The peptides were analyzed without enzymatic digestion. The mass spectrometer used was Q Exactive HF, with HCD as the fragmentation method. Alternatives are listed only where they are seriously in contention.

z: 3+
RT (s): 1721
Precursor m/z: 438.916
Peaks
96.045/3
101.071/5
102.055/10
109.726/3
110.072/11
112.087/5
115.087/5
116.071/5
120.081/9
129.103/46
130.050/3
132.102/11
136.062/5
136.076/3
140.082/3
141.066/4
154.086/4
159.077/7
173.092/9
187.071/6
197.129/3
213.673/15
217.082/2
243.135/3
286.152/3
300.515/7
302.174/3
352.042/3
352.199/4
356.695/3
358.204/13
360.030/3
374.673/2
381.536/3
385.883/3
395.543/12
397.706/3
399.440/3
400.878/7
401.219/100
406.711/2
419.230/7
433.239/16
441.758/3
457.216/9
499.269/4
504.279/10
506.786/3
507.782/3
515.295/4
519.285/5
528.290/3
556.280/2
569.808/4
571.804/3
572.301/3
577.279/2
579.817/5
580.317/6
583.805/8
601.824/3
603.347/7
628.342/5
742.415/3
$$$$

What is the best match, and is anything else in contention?
REGNVRVSREL, probability 99%

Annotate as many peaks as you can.
102.055 -> immonium E; 112.087 -> immonium R-NH3; 132.102 -> y1; 243.135 -> y2-H2O; 286.152 -> b2; 302.174 -> y5++; 356.695 -> b6++; 433.239 -> precursor-NH3+++; 457.216 -> b4; 504.279 -> y4; 506.786 -> y9-NH3++; 515.295 -> y9++; 519.285 -> b9-NH3++; 528.290 -> a5; 556.280 -> b5; 579.817 -> y10++; 580.317 -> y10++ M+1; 583.805 -> b10-NH3++; 603.347 -> y5